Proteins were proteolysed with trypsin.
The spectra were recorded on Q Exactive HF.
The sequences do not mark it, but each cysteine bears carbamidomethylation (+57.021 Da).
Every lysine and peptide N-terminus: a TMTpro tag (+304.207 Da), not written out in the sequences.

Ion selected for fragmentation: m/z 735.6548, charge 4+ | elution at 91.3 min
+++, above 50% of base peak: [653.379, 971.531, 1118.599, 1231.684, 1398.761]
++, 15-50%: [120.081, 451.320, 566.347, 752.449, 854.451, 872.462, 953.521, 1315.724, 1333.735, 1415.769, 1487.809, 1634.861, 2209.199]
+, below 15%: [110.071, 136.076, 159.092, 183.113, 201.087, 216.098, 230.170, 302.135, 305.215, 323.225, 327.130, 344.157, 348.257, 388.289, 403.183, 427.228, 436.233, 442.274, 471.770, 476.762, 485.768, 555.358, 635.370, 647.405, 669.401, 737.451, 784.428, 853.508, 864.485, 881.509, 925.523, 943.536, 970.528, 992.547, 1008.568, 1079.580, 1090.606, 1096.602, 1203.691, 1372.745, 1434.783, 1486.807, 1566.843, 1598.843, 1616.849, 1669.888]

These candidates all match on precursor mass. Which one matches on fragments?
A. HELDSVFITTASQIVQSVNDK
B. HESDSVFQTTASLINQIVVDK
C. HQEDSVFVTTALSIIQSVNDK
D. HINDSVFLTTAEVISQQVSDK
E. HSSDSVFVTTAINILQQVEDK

Which one? D, HINDSVFLTTAEVISQQVSDK. Matches among the b and y ions: 3 for A, 5 for B, 3 for C, 12 for D and 5 for E.

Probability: 99%
Ion assignments: 451.320 is y1, 566.347 is y2, 653.379 is y3, 752.449 is y4, 1008.568 is y6, 442.274 is b1, 555.358 is b2, 669.401 is b3, 784.428 is b4, 436.233 is b5^2, 970.528 is b6, 485.768 is b6^2, 635.370 is y3-H2O, 427.228 is b5-H2O^2, 476.762 is b6-H2O^2, 302.135 is int DSV, 344.157 is int SQQ, 403.183 is int TTAE, 110.071 is H immonium, 120.081 is F immonium, 305.215 is cleaved tag